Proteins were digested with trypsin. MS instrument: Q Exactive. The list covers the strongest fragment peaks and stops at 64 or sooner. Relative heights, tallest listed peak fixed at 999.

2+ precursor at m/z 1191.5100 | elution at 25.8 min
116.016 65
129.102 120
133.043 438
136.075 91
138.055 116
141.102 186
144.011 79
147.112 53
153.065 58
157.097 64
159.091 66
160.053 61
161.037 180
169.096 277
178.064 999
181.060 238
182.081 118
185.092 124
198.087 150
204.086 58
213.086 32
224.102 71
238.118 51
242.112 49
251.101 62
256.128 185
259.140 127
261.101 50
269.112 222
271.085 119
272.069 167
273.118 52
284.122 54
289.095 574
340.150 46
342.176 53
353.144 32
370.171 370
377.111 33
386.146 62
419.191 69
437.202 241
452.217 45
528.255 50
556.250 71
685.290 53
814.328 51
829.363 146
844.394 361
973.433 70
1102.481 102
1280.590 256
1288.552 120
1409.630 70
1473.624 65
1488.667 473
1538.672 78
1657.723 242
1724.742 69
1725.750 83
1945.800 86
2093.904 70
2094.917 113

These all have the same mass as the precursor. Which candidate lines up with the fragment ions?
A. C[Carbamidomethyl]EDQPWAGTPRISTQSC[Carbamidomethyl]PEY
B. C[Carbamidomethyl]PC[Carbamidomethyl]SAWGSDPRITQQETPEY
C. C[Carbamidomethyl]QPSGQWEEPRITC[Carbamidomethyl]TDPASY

Candidate C, C[Carbamidomethyl]QPSGQWEEPRITC[Carbamidomethyl]TDPASY. Per candidate, the matched b and y ions number 1 for A, 1 for B and 12 for C.

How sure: very strong
What each peak is: 133.043 [a_1] | 136.075 [immonium Y] | 159.091 [immonium W] | 182.081 [y_1] | 224.102 [int. PSG-H2O] | 238.118 [int. PAS-H2O] | 242.112 [int. PSG] | 251.101 [y_2-H2O] | 256.128 [int. PAS] | 261.101 [a_2] | 269.112 [y_2] | 271.085 [b_2-H2O] | 272.069 [b_2-NH3] | 273.118 [int. SGQ] | 284.122 [int. DPA] | 289.095 [b_2] | 340.150 [y_3] | 370.171 [int. QPSG] | 377.111 [int. C[Carbamidomethyl]TD] | 386.146 [b_3] | 419.191 [y_4-H2O] | 437.202 [y_4] | 556.250 [int. PSGQW] | 685.290 [int. PSGQWE] | 1102.481 [y_19-H2O++] | 1280.590 [y_11] | 1409.630 [y_12] | 1538.672 [y_13] | 1724.742 [y_14] | 1725.750 [y_14 M+1] | 1945.800 [b_16] | 2093.904 [y_18] | 2094.917 [y_18 M+1]